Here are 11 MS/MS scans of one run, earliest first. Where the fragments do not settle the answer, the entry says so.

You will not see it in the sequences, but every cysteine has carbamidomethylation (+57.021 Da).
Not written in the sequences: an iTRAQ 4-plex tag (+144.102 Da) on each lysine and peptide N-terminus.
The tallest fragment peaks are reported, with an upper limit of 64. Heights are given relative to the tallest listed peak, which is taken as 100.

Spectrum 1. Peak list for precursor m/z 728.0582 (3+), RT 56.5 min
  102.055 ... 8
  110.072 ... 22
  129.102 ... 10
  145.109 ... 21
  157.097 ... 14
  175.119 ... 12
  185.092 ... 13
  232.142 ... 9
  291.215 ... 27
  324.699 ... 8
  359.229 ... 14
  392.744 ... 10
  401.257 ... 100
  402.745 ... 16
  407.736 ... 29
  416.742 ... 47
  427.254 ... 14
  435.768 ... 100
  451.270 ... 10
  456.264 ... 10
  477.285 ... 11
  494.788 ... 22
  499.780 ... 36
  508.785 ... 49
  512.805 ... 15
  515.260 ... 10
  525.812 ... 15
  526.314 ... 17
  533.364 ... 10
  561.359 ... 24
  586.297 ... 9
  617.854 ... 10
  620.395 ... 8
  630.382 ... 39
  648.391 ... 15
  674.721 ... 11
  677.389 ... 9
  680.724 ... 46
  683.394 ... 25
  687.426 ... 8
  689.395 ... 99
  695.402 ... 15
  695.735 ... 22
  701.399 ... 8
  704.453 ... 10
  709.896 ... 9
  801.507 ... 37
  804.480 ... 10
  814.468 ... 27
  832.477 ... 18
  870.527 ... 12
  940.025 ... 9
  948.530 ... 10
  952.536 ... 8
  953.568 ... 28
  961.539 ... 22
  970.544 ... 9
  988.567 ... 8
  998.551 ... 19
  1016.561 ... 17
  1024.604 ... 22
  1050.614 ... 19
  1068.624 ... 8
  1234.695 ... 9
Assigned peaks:
  291.215 y1 +K
  704.453 y5
  801.507 y6 +P
  401.257 y6 2+
  232.142 b1 +S
  561.359 b3 +GK
  648.391 b4 +S
  324.699 b4 2+
  832.477 b6 +PS
  416.742 b6 2+
  1016.561 b8 +PS
  508.785 b8 2+
  687.426 y5-NH3
  392.744 y6-NH3 2+
  870.527 y7-H3PO4
  435.768 y7-H3PO4 2+
  1068.624 y9-H3PO4
  630.382 b4-H2O
  814.468 b6-H2O
  407.736 b6-H2O 2+
  456.264 b7-H2O 2+
  998.551 b8-H2O
  499.780 b8-H2O 2+
  533.364 a3
  620.395 a4
  804.480 a6
  988.567 a8
  695.402 p-H3PO4 3+
  157.097 internal SP-CO
  185.092 internal SP
  145.109 tag ion
  695.735 p-H3PO4 3+ iso1
Best hit: SGKSPSPSPTS(+79.97)PGSLRK
Confidence: 98%
Molecular formula: C82[13C]9H157N25[15N]3O31P
Matched intensity: 58%
Protein: Serine/threonine-protein kinase DCLK1 (Dclk1, Q9JLM8)
Protein positions: 327-343
Precursor neutral mass: 2181.153 Da
Residues whose order the peaks leave open: G2-K3, P5-S6, P7-S8, P9-S11, G13-R16

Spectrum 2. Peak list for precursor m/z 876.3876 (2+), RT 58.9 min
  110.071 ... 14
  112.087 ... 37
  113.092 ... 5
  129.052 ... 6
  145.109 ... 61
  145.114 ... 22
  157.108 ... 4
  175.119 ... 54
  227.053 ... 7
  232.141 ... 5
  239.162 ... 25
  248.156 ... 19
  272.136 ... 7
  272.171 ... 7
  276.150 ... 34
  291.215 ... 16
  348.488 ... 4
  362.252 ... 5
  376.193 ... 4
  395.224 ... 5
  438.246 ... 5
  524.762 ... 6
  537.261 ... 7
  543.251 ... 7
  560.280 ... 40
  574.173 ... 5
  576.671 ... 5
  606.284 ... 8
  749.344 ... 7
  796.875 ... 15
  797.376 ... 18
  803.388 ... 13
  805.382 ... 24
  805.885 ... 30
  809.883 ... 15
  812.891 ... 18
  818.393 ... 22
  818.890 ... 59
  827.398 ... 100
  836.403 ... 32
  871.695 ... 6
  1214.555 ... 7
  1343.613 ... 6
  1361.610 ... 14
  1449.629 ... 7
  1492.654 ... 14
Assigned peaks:
  175.119 y1 +R
  376.193 y3 +SN
  560.280 y5 +PS
  524.762 y10 2+
  276.150 b1 +M
  537.261 b4 +FGG
  157.108 y1-H2O
  272.136 y2-NH3
  543.251 y5-NH3
  606.284 b5-H3PO4
  248.156 a1
  395.224 a2
  827.398 p-H3PO4 2+
  112.087 imm R-NH3
  145.109 tag ion
Best hit: MFGGS(+79.97)GTSSRPSSNR
Confidence: 65%
Also possible: MFGGSGTS(+79.97)SRPSSNR 10%; MFGGSGTSS(+79.97)RPSSNR 5%; MFGGSGT(+79.97)SSRPSSNR 5%
Protein: Vimentin (Vim, P20152)
Protein positions: 14-28
Precursor neutral mass: 1750.761 Da

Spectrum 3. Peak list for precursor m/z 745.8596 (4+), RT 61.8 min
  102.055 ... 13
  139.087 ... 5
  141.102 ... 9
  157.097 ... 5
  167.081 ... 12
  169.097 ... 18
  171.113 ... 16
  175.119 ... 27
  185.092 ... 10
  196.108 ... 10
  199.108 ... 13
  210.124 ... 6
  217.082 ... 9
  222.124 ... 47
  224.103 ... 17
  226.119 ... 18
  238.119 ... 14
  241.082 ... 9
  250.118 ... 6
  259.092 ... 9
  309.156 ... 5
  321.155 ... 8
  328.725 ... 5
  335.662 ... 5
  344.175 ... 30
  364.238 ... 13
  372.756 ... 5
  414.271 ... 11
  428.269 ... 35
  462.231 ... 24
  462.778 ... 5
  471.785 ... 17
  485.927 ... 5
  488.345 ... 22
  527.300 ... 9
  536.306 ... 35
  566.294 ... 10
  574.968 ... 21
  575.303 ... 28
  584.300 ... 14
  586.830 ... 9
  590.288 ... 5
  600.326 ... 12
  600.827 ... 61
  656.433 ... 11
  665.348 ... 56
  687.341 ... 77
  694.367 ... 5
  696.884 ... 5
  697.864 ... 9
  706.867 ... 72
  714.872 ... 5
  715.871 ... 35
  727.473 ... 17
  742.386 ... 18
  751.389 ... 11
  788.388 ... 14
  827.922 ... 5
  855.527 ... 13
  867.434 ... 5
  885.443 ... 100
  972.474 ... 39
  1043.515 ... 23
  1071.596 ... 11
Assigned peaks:
  175.119 y1 +R
  462.231 y4 +SAE
  590.288 y5 +Q
  687.341 y6 +P
  344.175 y6 2+
  788.388 y7 +T
  885.443 y8 +P
  972.474 y9 +S
  1043.515 y10 +A
  488.345 b2 +AK
  656.433 b4 +PA
  727.473 b5 +A
  364.238 b5 2+
  855.527 b6 +Q
  428.269 b6 2+
  471.785 b7 2+ +S
  1071.596 b8 +E
  536.306 b8 2+
  600.827 b9 2+ +E
  665.348 b10 2+ +E
  715.871 b11 2+ +T
  751.389 b12 2+ +A
  335.662 y6-NH3 2+
  867.434 y8-H2O
  462.778 b7-H2O 2+
  527.300 b8-H2O 2+
  706.867 b11-H2O 2+
  742.386 b12-H2O 2+
  141.102 internal PA-CO
  157.097 internal SP-CO
  167.081 internal SP-H2O
  169.097 internal PA
  171.113 internal PT-CO
  185.092 internal SP
  199.108 internal PT
  217.082 internal SE
  226.119 internal PQ
  241.082 internal EE-H2O
  259.092 internal EE
  102.055 imm E
Best hit: AKPAAQSEEETATS(+79.97)PAASPTPQSAER
Confidence: 80%
Also possible: AKPAAQSEEETAT(+79.97)SPAASPTPQSAER 10%; AKPAAQSEEET(+79.97)ATSPAASPTPQSAER 5%
Protein: Eukaryotic translation initiation factor 3 subunit B (Eif3b, Q8JZQ9)
Protein positions: 62-87
Precursor neutral mass: 2979.409 Da

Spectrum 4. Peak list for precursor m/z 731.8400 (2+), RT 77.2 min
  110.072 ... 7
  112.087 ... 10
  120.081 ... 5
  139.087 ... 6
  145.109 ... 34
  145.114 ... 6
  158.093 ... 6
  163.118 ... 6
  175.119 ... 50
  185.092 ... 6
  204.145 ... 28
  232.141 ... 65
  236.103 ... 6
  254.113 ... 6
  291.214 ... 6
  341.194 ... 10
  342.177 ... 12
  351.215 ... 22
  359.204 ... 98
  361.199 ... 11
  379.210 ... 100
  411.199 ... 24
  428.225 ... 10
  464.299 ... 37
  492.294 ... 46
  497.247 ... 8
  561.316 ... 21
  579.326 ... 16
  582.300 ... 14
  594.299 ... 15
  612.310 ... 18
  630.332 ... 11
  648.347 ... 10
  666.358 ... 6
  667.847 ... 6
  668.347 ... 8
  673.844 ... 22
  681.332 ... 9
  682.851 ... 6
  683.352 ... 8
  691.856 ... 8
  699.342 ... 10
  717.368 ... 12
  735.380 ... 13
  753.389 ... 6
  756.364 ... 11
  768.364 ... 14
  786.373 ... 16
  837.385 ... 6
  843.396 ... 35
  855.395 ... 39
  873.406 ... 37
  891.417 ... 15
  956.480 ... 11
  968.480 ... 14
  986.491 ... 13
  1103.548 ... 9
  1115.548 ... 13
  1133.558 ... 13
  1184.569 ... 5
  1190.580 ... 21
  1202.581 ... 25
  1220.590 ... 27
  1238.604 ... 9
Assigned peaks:
  175.119 y1 +R
  359.204 y3 +PS
  232.141 b1 +S
  379.210 b2 +F
  492.294 b3 +I
  579.326 b4 +S
  666.358 b5 +S
  753.389 b6 +S
  158.093 y1-NH3
  341.194 y3-H2O
  342.177 y3-NH3
  428.225 y4-H3PO4
  612.310 y6-H3PO4
  699.342 y7-H3PO4
  786.373 y8-H3PO4
  873.406 y9-H3PO4
  986.491 y10-H3PO4
  1133.558 y11-H3PO4
  361.199 b2-H2O
  561.316 b4-H2O
  648.347 b5-H2O
  735.380 b6-H2O
  1103.548 b10-H3PO4
  1190.580 b11-H3PO4
  204.145 a1
  351.215 a2
  464.299 a3
  682.851 p-H3PO4 2+
  185.092 internal SP
  112.087 imm R-NH3
  120.081 imm F
  145.109 tag ion
  683.352 p-H3PO4 2+ iso1
Best hit: SFISSSPSS(+79.97)PSR
Confidence: 95%
Molecular formula: C56[13C]3H96N16[15N]O24P
Matched intensity: 66%
Protein: Sorbin and SH3 domain-containing protein 2 (Sorbs2, Q3UTJ2)
Protein positions: 374-385
Precursor neutral mass: 1461.665 Da
Residues whose order the peaks leave open: P7-S9, P10-S11

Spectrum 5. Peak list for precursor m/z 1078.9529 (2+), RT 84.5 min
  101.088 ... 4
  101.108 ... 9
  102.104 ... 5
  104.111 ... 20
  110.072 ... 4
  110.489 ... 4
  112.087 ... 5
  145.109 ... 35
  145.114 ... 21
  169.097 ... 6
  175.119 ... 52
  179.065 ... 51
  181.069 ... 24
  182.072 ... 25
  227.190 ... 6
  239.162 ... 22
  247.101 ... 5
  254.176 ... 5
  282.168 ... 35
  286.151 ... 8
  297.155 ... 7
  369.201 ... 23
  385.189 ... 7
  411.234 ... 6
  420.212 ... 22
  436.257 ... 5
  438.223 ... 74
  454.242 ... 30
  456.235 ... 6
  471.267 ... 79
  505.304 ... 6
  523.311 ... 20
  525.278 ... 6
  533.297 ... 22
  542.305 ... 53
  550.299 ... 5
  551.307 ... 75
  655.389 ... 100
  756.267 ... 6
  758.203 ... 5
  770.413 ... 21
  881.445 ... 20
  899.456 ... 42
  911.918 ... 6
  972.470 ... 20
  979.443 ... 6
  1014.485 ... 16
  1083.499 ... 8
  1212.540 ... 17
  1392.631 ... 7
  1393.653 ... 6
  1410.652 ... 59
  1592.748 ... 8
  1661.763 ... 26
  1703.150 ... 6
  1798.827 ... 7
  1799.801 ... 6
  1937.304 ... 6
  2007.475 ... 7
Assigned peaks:
  175.119 y1 +R
  471.267 y4 +PAQ
  542.305 y5 +A
  655.389 y6 +I
  770.413 y7 +D
  899.456 y8 +E
  1014.485 y9 +D
  282.168 b1 +H
  369.201 b2 +S
  286.151 y2-NH3
  454.242 y4-NH3
  525.278 y5-NH3
  881.445 y8-H2O
  1083.499 y10-H3PO4
  1212.540 y11-H3PO4
  1410.652 y13-H3PO4
  438.223 b3-H3PO4
  551.307 b4-H3PO4
  254.176 a1
  169.097 internal AP
  297.155 internal PAQ
  110.072 imm H
  112.087 imm R-NH3
  145.109 tag ion
Best hit: HSS(+79.97)LPTES(+79.97)DEDIAPAQR
Confidence: 90%
Also possible: HSSLPT(+79.97)ES(+79.97)DEDIAPAQR 5%
Molecular formula: C80[13C]3H135N24[15N]O38P2
Matched intensity: 65%
Protein: AP-3 complex subunit delta-1 (Ap3d1, O54774)
Protein positions: 753-769
Precursor neutral mass: 2155.891 Da
Residues whose order the peaks leave open: S3-S8, P14-Q16

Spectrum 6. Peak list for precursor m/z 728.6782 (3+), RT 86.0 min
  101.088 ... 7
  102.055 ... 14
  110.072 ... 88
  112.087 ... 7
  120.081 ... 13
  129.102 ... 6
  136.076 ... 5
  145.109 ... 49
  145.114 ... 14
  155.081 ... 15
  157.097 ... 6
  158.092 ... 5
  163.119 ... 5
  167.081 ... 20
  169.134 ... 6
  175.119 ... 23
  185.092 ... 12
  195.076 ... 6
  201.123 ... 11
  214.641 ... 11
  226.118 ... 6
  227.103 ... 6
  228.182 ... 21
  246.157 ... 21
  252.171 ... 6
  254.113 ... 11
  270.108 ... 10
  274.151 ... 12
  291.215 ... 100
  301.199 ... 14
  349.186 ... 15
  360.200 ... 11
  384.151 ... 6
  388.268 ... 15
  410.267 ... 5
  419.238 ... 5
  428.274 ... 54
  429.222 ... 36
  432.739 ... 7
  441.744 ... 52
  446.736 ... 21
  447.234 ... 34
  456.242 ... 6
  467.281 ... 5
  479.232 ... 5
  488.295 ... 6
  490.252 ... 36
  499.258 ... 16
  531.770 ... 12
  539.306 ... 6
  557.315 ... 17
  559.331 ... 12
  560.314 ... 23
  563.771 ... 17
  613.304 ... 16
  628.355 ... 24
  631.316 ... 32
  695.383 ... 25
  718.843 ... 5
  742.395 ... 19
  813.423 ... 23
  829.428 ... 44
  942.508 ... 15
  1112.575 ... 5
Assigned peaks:
  291.215 y1 +K
  428.274 y2 +H
  214.641 y2 2+
  557.315 y3 +E
  628.355 y4 +A
  742.395 y5 +N
  829.428 y6 +S
  942.508 y7 +L
  246.157 b1 +T
  360.200 b2 +N
  447.234 b3 +S
  631.316 b5 +PS
  410.267 y2-H2O
  539.306 y3-H2O
  1112.575 y9-CH4SO
  429.222 b3-H2O
  613.304 b5-H2O
  813.423 b7-H3PO4
  419.238 a3
  157.097 internal SP-CO
  167.081 internal SP-H2O
  185.092 internal SP
  201.123 internal SI
  102.055 imm E
  110.072 imm H
  145.109 tag ion
Best hit: TNSPSIS(+79.97)PSM(+15.99)LSNAEHK
Confidence: 85%
Also possible: TNSPSISPS(+79.97)M(+15.99)LSNAEHK 10%
Molecular formula: C82[13C]6H147N24[15N]2O34PS
Matched intensity: 59%
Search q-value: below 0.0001
Protein: Ataxin-2 (Atxn2, O70305)
Protein positions: 830-846
Precursor neutral mass: 2183.013 Da
Residues whose order the peaks leave open: P4-S5, I6-M10

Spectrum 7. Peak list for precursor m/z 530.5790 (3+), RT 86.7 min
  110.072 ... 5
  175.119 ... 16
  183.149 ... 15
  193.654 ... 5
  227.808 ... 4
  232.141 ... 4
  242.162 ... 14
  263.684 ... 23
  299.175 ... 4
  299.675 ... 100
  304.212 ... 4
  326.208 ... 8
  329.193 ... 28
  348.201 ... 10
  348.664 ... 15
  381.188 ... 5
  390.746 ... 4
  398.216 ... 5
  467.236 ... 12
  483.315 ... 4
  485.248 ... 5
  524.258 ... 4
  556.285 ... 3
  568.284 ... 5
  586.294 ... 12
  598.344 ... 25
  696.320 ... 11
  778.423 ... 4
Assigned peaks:
  175.119 y1 +R
  232.141 y2 +G
  329.193 y3 +P
  696.320 b4
  348.664 b4 2+
  398.216 y4-H3PO4
  485.248 y5-H3PO4
  586.294 y6-H3PO4
  483.315 b3-H3PO4
  242.162 b3-H3PO4 2+
  598.344 b4-H3PO4
  299.675 b4-H3PO4 2+
  348.201 b5-H3PO4 2+
Best hit: RIS(+79.97)DPLTSS(+79.97)PGR
Confidence: 95%
Also possible: RIS(+79.97)DPLTS(+79.97)SPGR 5%
Molecular formula: C57[13C]3H106N19[15N]O26P2
Matched intensity: 70%
Protein: DNA replication licensing factor MCM2 (Mcm2, P97310)
Protein positions: 19-30
Precursor neutral mass: 1588.715 Da
Residues whose order the peaks leave open: R1-D4, P5-S9

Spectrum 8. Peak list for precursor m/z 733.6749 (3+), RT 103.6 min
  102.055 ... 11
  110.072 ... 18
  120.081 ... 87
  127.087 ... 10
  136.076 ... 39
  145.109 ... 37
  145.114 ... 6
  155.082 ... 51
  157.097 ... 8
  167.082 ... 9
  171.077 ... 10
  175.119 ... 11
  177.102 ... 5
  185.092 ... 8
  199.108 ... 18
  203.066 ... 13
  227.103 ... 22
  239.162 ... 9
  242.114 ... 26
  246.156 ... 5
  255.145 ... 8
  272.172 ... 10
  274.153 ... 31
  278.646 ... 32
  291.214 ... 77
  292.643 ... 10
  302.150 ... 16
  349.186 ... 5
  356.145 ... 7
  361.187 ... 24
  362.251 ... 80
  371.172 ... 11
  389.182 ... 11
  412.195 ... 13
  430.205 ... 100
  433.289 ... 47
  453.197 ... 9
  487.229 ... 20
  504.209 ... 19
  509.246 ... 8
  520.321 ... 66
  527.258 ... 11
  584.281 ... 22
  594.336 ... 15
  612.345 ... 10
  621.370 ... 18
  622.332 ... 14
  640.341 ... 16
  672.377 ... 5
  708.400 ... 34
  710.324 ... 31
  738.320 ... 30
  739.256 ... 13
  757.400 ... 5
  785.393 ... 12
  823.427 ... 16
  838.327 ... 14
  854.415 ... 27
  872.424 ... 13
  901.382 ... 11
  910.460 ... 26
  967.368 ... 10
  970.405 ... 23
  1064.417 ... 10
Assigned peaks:
  291.214 y1 +K
  362.251 y2 +A
  433.289 y3 +A
  520.321 y4 +S
  621.370 y5 +T
  708.400 y6 +S
  823.427 y7 +D
  910.460 y8 +S
  274.153 b1 +E
  361.187 b2 +S
  738.320 b5 +S(+79.97)PL
  901.382 b6 +Y
  430.205 b3-H3PO4
  527.258 b4-H3PO4
  640.341 b5-H3PO4
  970.405 b7-H2O
  246.156 a1
  710.324 a5
  127.087 internal PG-CO
  155.082 internal PG
  157.097 internal SP-CO
  167.082 internal SP-H2O
  185.092 internal SP
  203.066 internal SD
  242.114 internal SPG
  302.150 internal PGF
  389.182 internal SPGF
  504.209 internal PGFSD
  102.055 imm E
  120.081 imm F
  136.076 imm Y
  145.109 tag ion
Best hit: ESS(+79.97)PLYSPGFSDSTSAAK
Confidence: 95%
Molecular formula: C87[13C]6H144N21[15N]2O36P
Matched intensity: 71%
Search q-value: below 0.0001
Protein: Microtubule-associated protein 1B (Map1b, P14873)
Protein positions: 1787-1804
Precursor neutral mass: 2198.003 Da
Residues whose order the peaks leave open: S3-L5, S7-F10

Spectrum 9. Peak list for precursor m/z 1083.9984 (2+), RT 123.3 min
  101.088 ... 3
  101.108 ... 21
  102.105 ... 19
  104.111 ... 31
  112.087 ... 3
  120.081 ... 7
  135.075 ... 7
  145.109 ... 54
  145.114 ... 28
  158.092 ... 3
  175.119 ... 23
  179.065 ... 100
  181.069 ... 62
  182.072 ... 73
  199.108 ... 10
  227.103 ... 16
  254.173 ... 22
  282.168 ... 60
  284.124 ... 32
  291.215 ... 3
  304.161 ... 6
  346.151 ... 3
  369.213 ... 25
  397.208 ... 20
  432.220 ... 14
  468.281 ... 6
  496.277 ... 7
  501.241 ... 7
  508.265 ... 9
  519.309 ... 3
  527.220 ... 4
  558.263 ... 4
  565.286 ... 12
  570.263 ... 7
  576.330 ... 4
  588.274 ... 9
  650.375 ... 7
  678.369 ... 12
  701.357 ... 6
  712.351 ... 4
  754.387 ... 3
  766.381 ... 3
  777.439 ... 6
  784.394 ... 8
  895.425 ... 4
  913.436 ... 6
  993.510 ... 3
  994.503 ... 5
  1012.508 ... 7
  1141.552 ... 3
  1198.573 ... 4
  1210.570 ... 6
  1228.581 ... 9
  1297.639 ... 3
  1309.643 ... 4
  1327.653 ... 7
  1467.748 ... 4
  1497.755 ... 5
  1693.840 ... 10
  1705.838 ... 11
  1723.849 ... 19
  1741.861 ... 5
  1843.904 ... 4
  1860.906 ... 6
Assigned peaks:
  175.119 y1 +R
  304.161 y2 +E
  432.220 y3 +Q
  282.168 b1 +H
  508.265 b3 +PE
  565.286 b4 +G
  678.369 b5 +I
  777.439 b6 +V
  993.510 b8 +SE
  158.092 y1-NH3
  501.241 y4-H3PO4
  588.274 y5-H3PO4
  701.357 y6-H3PO4
  254.173 a1
  650.375 a5
  284.124 internal PEG
  397.208 internal PEGI
  496.277 internal PEGIV
  112.087 imm R-NH3
  145.109 tag ion
Best hit: HPEGIVSEVEM(+15.99)LSS(+79.97)QER
Confidence: 95%
Also possible: HPEGIVSEVEM(+15.99)LS(+79.97)SQER 5%
Molecular formula: C84[13C]3H144N24[15N]O35PS
Matched intensity: 35%
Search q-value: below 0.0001
Protein: A-kinase anchor protein 12 (Akap12, Q9WTQ5)
Protein positions: 476-492
Precursor neutral mass: 2165.982 Da
Residues whose order the peaks leave open: P2-E3, S7-E8, V9-S14

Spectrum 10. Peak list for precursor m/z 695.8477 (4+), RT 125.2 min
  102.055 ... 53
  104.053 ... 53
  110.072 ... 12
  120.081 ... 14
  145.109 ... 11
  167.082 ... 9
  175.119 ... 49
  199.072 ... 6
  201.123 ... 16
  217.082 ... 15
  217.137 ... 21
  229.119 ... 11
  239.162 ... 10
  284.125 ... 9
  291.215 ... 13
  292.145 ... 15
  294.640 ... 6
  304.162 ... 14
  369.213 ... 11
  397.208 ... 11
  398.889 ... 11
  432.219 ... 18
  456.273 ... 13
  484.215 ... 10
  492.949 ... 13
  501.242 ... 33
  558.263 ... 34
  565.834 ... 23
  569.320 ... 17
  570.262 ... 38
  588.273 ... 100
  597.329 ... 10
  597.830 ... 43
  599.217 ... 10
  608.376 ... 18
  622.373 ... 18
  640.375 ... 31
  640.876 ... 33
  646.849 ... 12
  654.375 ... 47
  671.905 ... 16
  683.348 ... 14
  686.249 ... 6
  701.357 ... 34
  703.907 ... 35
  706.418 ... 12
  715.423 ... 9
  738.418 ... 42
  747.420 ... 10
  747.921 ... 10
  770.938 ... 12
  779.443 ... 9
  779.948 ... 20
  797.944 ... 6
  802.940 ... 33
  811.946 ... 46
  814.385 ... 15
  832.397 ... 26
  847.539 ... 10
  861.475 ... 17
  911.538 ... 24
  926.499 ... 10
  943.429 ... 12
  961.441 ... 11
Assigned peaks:
  175.119 y1 +R
  304.162 y2 +E
  432.219 y3 +Q
  599.217 y4 +S(+79.97)
  686.249 y5 +S
  292.145 b1 +M(+15.99)
  911.538 b5
  456.273 b5 2+
  569.320 b7 2+ +PE
  597.830 b8 2+ +G
  398.889 b8 3+
  654.375 b9 2+ +I
  703.907 b10 2+ +V
  747.420 b11 2+ +S
  811.946 b12 2+ +E
  861.475 b13 2+ +V
  501.242 y4-H3PO4
  588.273 y5-H3PO4
  294.640 y5-H3PO4 2+
  701.357 y6-H3PO4
  832.397 y7-H3PO4
  961.441 y8-H3PO4
  847.539 b5-CH4SO
  738.418 b11-H2O 2+
  802.940 b12-H2O 2+
  199.072 internal SE-H2O
  201.123 internal LS
  217.082 internal SE
  229.119 internal EV
  284.125 internal PEG
  397.208 internal PEGI
  102.055 imm E
  104.053 imm M
  110.072 imm H
  145.109 tag ion
  747.921 b11 2+ iso1
Best hit: M(+15.99)LPKHPEGIVSEVEMLSS(+79.97)QER
Confidence: 98%
Molecular formula: C110[13C]6H195N30[15N]2O40PS2
Matched intensity: 66%
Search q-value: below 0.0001
Protein: A-kinase anchor protein 12 (Akap12, Q9WTQ5)
Protein positions: 472-492
Precursor neutral mass: 2779.362 Da
Residues whose order the peaks leave open: L2-H5, P6-E7, E14-L16

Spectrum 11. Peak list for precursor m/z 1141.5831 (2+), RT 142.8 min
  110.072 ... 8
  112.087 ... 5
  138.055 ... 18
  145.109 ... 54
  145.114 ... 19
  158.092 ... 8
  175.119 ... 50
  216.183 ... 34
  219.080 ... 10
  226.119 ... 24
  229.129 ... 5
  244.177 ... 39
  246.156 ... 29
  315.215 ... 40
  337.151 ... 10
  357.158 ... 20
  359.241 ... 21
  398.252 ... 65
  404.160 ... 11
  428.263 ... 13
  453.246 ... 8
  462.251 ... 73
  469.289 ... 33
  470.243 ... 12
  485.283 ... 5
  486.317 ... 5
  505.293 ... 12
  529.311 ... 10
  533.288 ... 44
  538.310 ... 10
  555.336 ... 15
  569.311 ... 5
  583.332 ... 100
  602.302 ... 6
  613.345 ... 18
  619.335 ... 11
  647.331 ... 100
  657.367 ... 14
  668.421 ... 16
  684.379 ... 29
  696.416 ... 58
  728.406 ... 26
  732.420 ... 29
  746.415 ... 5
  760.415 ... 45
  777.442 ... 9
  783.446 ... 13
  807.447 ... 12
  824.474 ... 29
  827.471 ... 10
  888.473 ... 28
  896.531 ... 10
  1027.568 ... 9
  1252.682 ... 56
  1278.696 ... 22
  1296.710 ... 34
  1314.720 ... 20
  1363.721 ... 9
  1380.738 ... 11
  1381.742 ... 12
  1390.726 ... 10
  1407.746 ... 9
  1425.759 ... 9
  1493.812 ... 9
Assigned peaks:
  175.119 y1 +R
  246.156 y2 +A
  359.241 y3 +I
  244.177 b1 +V
  315.215 b2 +A
  462.251 b3 +M(+15.99)
  533.288 b4 +A
  647.331 b5 +N
  760.415 b6 +I
  888.473 b7 +Q
  158.092 y1-NH3
  229.129 y2-NH3
  428.263 y4-H3PO4
  529.311 y5-H3PO4
  657.367 y7-H3PO4
  728.406 y8-H3PO4
  827.471 y9-H3PO4
  1296.710 y13-H3PO4
  398.252 b3-CH4SO
  469.289 b4-CH4SO
  583.332 b5-CH4SO
  696.416 b6-CH4SO
  824.474 b7-CH4SO
  216.183 a1
  505.293 a4
  619.335 a5
  732.420 a6
  219.080 internal AM(+15.99)
  226.119 internal QP
  357.158 internal PQM
  404.160 internal AM(+15.99)AN
  453.246 internal NIQP
  470.243 internal PQML
  569.311 internal PQMLV
  112.087 imm R-NH3
  145.109 tag ion
Best hit: VAM(+15.99)ANIQPQMLVAGATS(+79.97)IAR
Confidence: 95%
Molecular formula: C91[13C]3H165N27[15N]O31PS2
Matched intensity: 74%
Protein: Vinculin (Vcl, Q64727)
Protein positions: 739-758
Precursor neutral mass: 2281.152 Da
Residues whose order the peaks leave open: P8-S17

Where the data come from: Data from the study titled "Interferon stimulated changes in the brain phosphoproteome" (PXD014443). Taxonomy: Mus musculus. Sample details: material: primary astrocytes; extract: singly phosphorylated peptides; fraction: 2. Proteins were subjected to digestion with trypsin. The instrument in this experiment was Q Exactive.